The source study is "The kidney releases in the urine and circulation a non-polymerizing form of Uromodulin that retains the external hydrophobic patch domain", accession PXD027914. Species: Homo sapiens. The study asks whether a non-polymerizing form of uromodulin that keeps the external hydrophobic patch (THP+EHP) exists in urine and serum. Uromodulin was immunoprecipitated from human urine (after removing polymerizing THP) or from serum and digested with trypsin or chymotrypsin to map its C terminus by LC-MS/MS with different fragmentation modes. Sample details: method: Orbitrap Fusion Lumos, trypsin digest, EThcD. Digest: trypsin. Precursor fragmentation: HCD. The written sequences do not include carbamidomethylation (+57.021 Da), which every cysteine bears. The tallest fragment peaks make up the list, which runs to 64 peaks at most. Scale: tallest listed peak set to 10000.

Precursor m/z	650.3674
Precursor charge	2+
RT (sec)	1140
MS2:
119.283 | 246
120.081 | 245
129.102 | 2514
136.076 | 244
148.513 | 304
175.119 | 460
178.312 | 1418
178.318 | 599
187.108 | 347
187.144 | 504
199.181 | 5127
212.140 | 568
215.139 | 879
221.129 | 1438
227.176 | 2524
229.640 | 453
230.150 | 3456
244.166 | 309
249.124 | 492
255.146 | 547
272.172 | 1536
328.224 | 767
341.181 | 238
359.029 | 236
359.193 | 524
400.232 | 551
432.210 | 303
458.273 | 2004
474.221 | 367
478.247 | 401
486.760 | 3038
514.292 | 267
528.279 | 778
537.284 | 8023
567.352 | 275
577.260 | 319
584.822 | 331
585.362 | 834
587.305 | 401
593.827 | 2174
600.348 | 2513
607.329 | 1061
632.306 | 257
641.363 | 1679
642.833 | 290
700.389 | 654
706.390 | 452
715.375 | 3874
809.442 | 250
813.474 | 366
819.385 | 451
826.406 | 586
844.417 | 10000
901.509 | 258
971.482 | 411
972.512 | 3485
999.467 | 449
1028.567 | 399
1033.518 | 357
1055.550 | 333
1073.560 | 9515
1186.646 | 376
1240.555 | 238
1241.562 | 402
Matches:
1. IITKEN(deam)ISQPR, probability 0.99
Mass error: +0.6 ppm
Explained intensity: 80%
Backbone bonds with an ion: 10 of 10
From protein: Pro-epidermal growth factor (EGF, P01133)
Protein positions: 591-601
Observed mass: 1298.720 Da
Residues the ladder does not order: none
Fragment matches: y1 at 175.119; internal IT-CO at 187.144; a2 at 199.181; internal TK-H2O at 212.140; internal IT at 215.139; b2 at 227.176; internal TK at 230.150; y2-NH3 at 255.146; y2 at 272.172; b3 at 328.224; internal TKE-H2O at 341.181; internal TKE at 359.193; y3 at 400.232; internal TKEN(deam) at 474.221; y8-NH3++ at 478.247; y8++ at 486.760; y9-H2O++ at 528.279; y9++ at 537.284; b5-H2O at 567.352; y10-H2O++ at 584.822; b5 at 585.362; y10++ at 593.827; y5 at 600.348; precursor-H2O++ at 641.363; b6 at 700.389; y6 at 715.375; b7 at 813.474; y7-H2O at 826.406; y7 at 844.417; y8 at 972.512; b9 at 1028.567; y9-H2O at 1055.550; y9 at 1073.560; y10 at 1186.646